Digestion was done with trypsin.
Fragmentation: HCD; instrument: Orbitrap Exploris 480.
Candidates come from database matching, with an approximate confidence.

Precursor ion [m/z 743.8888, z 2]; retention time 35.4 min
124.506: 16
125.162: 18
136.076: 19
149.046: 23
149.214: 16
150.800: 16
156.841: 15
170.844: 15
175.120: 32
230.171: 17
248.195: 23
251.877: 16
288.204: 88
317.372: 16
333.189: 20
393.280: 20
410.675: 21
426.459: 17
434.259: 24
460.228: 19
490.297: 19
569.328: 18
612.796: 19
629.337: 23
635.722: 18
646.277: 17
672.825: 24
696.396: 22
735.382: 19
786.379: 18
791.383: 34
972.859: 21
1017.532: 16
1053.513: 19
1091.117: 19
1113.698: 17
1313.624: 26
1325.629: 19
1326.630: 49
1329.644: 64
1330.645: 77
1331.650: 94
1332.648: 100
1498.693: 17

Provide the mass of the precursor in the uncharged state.
1485.763 Da = 2 × (m/z − 1.00728).

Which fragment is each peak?
175.120: y1
333.189: y3
791.383: y7
1053.513: y9
434.259: b1
696.396: b3
1017.532: b6
569.328: a2
735.382: p-NH3++
136.076: immonium Y

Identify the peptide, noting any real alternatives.
[TMTpro]-EYVAYSHTGR
Estimated probability: 95%
Lower-ranked matches: n/a

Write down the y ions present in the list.
y1, y3, y7 and y9.

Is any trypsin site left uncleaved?
No.

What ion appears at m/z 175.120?
What appears at m/z 175.120 is y1, namely the last residue (R), charge 1+.